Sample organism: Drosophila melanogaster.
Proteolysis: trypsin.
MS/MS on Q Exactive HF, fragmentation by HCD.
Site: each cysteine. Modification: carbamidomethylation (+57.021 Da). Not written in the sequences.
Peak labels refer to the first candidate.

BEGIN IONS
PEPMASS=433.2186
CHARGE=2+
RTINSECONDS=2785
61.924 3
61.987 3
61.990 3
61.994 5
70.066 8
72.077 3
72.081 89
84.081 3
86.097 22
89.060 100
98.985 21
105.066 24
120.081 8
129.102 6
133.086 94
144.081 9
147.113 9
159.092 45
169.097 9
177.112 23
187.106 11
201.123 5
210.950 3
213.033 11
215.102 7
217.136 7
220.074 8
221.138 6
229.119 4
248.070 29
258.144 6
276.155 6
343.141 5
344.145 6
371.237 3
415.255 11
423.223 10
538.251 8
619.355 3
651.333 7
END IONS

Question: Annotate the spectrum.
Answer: 72.081 [immonium V], 84.081 [immonium K-17], 86.097 [immonium L/I], 120.081 [immonium F], 129.102 [y1-18], 147.113 [y1], 187.106 [a2], 215.102 [b2], 258.144 [y2-18], 276.155 [y2], 344.145 [int(DID)], 423.223 [y3], 538.251 [y4], 651.333 [y5]

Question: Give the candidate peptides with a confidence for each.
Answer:
- VDIDFEK	99%

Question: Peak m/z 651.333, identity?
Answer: The peak at m/z 651.333 belongs to y5, i.e. the last 5 residues (IDFEK), charge 1+.

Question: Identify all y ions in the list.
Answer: y1, y2, y3, y4 and y5.